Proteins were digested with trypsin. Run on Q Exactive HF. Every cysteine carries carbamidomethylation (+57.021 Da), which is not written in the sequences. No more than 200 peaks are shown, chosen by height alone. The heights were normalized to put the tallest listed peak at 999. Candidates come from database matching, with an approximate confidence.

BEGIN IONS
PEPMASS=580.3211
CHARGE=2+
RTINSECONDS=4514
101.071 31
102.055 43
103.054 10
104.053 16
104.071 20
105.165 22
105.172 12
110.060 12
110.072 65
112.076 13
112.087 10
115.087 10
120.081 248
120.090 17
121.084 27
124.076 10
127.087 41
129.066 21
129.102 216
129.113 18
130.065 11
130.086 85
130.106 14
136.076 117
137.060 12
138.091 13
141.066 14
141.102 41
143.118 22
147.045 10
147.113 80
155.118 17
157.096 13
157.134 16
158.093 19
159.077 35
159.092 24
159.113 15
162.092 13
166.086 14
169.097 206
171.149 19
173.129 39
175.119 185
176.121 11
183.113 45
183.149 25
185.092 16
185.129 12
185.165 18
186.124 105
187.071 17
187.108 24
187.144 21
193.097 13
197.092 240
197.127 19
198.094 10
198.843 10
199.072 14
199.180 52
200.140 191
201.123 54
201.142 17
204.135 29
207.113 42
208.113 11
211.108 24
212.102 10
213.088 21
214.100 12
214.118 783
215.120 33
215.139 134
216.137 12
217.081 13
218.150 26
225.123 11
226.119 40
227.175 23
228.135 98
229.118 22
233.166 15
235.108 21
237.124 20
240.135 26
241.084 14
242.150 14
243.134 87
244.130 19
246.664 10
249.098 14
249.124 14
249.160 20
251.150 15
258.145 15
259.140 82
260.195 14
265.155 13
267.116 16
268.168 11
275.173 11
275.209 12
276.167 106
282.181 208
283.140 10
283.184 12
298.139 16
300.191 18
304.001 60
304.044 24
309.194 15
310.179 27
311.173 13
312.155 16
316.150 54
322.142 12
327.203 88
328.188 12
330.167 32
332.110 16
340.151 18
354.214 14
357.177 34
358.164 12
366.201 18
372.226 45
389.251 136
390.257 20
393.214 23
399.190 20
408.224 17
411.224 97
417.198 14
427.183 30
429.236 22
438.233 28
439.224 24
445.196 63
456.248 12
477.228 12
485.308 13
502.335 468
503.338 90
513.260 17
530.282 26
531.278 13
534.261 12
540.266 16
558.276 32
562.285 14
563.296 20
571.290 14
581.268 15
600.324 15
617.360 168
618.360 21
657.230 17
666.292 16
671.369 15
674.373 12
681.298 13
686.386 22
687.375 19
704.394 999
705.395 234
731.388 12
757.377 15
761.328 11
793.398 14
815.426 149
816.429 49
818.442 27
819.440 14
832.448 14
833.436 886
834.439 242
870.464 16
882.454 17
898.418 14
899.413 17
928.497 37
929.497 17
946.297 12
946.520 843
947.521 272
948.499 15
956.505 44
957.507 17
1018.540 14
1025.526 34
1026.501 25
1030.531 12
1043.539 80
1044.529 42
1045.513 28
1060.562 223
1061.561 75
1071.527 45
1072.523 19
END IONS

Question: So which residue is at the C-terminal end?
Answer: The residue is arginine (R).

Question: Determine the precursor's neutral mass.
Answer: 1158.628 Da, where the mass equals 2 times (m/z − 1.00728).

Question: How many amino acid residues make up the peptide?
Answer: A total of 10 residues.

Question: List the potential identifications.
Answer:
  VNLESDIITR | confident

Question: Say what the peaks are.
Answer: {"102.055": "immonium E", "112.087": "immonium R-NH3", "129.113": "immonium R", "158.093": "y1-NH3", "175.119": "y1", "176.121": "y1 isotope", "186.124": "a2", "187.144": "int IT-CO", "197.092": "b2-NH3", "197.127": "int IT-H2O", "198.094": "b2-NH3 isotope", "199.072": "int ES-H2O", "199.180": "int II-CO", "200.140": "int NL-CO", "201.123": "int DI-CO", "201.142": "int NL-CO isotope", "214.118": "b2", "215.120": "b2 isotope", "215.139": "int IT", "217.081": "int ES", "225.123": "int LE-H2O", "227.175": "int II", "228.135": "int NL", "229.118": "int DI", "243.134": "int LE", "259.140": "y2-NH3", "276.167": "y2", "298.139": "int SDI-H2O", "309.194": "b3-H2O", "310.179": "b3-NH3", "312.155": "int LES-H2O", "316.150": "int SDI", "327.203": "b3", "330.167": "int LES", "332.110": "int ESD", "357.177": "int NLE", "372.226": "y3-NH3", "389.251": "y3", "390.257": "y3 isotope", "429.236": "int SDII", "438.233": "b4-H2O", "439.224": "b4-NH3", "445.196": "int LESD", "456.248": "b4", "485.308": "y4-NH3", "502.335": "y4", "503.338": "y4 isotope", "617.360": "y5", "618.360": "y5 isotope", "686.386": "y6-H2O", "704.394": "y6", "705.395": "y6 isotope", "815.426": "y7-H2O", "816.429": "y7-H2O isotope", "833.436": "y7", "834.439": "y7 isotope", "946.520": "y8", "947.521": "y8 isotope", "1043.539": "y9-NH3", "1060.562": "y9", "1061.561": "y9 isotope"}

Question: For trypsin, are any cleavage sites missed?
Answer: Zero missed sites.

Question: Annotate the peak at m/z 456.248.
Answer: The peak at m/z 456.248 belongs to b4, i.e. the first 4 residues (VNLE), charge 1+.

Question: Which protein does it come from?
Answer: Riboflavin synthase (ribC, A0AAI8QI26), residues 175 to 184.

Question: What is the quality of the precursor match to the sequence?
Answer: The computed m/z is 580.3195; the error is therefore +2.8 ppm.